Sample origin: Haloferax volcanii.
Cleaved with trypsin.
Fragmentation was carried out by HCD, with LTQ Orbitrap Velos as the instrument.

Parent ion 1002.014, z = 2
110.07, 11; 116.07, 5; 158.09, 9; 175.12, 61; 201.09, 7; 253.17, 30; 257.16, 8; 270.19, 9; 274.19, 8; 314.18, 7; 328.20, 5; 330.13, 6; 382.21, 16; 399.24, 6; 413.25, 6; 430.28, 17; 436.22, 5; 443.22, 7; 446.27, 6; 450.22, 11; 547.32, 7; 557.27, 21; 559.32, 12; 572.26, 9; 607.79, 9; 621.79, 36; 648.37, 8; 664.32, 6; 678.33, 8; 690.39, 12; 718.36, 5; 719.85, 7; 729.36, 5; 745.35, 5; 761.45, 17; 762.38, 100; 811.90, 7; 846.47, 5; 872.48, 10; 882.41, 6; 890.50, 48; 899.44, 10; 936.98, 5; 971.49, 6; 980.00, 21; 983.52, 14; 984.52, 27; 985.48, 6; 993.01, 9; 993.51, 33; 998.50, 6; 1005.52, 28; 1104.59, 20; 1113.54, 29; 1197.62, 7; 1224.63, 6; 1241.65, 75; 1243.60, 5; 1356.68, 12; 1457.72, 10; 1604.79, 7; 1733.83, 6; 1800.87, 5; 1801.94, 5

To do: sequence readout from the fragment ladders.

Precursor m/z = 1002.014, charge = 2+, neutral mass = 2002.013 Da.

In the y series, reading runs from the C-terminus and begins at water plus a proton (19.018):
y1 175.12: +156.10 = R
y2 274.19: +99.07 = V
y4 446.27: +172.08 = perhaps A + T (order unknown)
y5 547.32: +101.05 = T
y6 648.37: +101.05 = T
y7 761.45: +113.08 = L/I
y8 890.50: +129.05 = E
y9 1005.52: +115.02 = D
y10 1104.59: +99.07 = V
y11 1241.65: +137.06 = H
y12 1356.68: +115.03 = D
y13 1457.72: +101.04 = T
y14 1604.79: +147.07 = F
y15 1733.83: +129.04 = E
Last y -> MH+ (whole peptide): 269.19 = perhaps L/I + R (order unknown)

Here is the b series, read from the N-terminus and starting from a proton (1.007):
b2 270.19: +269.18 = perhaps L/I + R (order unknown)
b3 399.24: +129.05 = E
b 762.38: +363.14 = residues left unassigned
b 899.44: +137.06 = H
b 998.50: +99.06 = V
b 1113.54: +115.04 = D

Putting the steps together: [gap 269.18]EFTDHVDELTT[gap 172.08]VR. This is not a full sequence. I and L are not distinguished.

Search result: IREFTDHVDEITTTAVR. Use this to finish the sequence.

The gap of 269.18 is IR, calculated 269.185.
The gap of 172.08 is TA, calculated 172.085.
Whole peptide: calculated 2002.012 Da, measured 2002.013.

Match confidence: 0.99
Assignments:
imm H: 110.07
y1-NH3: 158.09
y1: 175.12
b2-NH3: 253.17
y2-NH3: 257.16
b2: 270.19
y2: 274.19
y3-NH3: 328.20
b3-NH3: 382.21
b3: 399.24
y4: 446.27
y5: 547.32
b9^2: 557.27
b10^2: 621.79
y6: 648.37
b11^2: 678.33
b12-H2O^2: 719.85
y13^2: 729.36
b6-NH3: 745.35
y7: 761.45
b6: 762.38
y8-H2O: 872.48
b7-NH3: 882.41
y8: 890.50
b7: 899.44
prec-H2O^2: 993.01
prec-NH3^2: 993.51
b8: 998.50
y9: 1005.52
y10: 1104.59
b9: 1113.54
y11-NH3: 1224.63
y11: 1241.65
y12: 1356.68
y13: 1457.72
y14: 1604.79
y15: 1733.83